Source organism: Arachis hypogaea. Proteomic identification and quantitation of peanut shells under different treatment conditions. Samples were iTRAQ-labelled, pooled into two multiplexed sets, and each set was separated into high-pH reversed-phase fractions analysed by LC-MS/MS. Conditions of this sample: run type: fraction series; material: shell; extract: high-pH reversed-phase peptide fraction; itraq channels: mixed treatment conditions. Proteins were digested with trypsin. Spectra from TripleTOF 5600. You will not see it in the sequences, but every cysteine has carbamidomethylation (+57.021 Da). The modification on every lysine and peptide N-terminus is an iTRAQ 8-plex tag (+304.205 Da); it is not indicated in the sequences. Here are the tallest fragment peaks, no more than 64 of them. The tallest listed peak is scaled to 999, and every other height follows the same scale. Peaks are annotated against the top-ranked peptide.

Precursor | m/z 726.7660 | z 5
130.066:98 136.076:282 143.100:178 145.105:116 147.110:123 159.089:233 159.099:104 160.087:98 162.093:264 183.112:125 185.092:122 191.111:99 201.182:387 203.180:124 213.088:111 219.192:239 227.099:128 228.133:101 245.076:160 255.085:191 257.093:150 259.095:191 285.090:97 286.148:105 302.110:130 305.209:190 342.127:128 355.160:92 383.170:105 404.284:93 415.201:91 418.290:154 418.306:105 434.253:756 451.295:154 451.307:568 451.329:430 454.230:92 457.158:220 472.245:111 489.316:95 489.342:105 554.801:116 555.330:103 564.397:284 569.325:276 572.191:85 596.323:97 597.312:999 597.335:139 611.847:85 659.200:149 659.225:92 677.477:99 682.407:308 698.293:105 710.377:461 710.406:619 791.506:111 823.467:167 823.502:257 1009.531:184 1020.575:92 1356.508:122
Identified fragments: b2 597.312, b1 434.253, b3 710.406, y1 451.307, a3 682.407, y2 564.397, immonium Y 136.076, a2 569.325, b4 823.502, immonium W 159.089, intact tag 305.209, internal PDE 342.127, internal PEQVED 698.293, y3 677.477, internal PEQ 355.160
Rank 1: EYLIPDEDDSPEQVEDVWDFLNLIK
Confidence in the match: 0.90
PTMs: only the fixed ones; Precursor mass error: -9.6 ppm; Share of listed intensity explained: 42%; Bond coverage: 7 of 24; Protein: Glucose-6-phosphate 1-dehydrogenase (Ahy_B02g057888, A0A445AD74); Protein positions: 71-95; Residues the ladder does not order: P5-N22